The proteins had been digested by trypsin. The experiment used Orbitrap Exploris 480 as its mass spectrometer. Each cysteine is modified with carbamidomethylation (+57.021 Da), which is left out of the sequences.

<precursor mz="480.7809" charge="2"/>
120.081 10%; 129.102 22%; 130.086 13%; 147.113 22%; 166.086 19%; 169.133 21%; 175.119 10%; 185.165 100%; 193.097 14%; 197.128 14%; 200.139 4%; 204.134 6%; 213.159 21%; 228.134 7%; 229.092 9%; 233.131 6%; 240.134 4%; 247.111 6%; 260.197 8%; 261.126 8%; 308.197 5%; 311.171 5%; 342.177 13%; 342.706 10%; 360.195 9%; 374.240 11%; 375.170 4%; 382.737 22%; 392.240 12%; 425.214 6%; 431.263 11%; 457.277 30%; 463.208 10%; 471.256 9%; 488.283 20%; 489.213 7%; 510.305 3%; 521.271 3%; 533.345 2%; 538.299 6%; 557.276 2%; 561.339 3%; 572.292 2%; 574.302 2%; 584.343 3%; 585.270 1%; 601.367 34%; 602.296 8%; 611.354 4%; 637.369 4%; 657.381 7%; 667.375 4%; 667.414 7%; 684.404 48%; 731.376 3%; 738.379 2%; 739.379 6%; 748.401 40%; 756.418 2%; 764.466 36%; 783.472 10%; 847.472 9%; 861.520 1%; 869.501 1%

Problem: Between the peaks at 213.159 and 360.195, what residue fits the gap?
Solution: Difference 147.036, in line with methionine (M) with oxidation (residue mass 147.035).

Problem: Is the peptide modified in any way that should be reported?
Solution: Yes, the peptide has oxidation on M3.

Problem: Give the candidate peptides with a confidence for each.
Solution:
1) LVM[Oxidation]LNNLK (99%)

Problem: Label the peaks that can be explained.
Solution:
y1-H2O 129.10
y1-NH3 130.09
y1 147.11
a2 185.17
b2 213.16
y2 260.20
LNN internal 342.18
b3 360.20
y3 374.24
M[Oxidation]LN internal 375.17
y4-NH3 471.26
y4 488.28
M[Oxidation]LNN internal 489.21
y5-NH3 584.34
y5 601.37
b6-CH4SO 637.37
y6-CH4SO 684.40
y6-NH3 731.38
y6 748.40
y7-CH4SO 783.47
y7 847.47
Likely interfering peptide: VPPPIPGVGK, charge 2, m/z 480.80; its peaks: b2 197.13, y2 204.13, y5 457.28, y7 667.41, y8 764.47, y9 861.52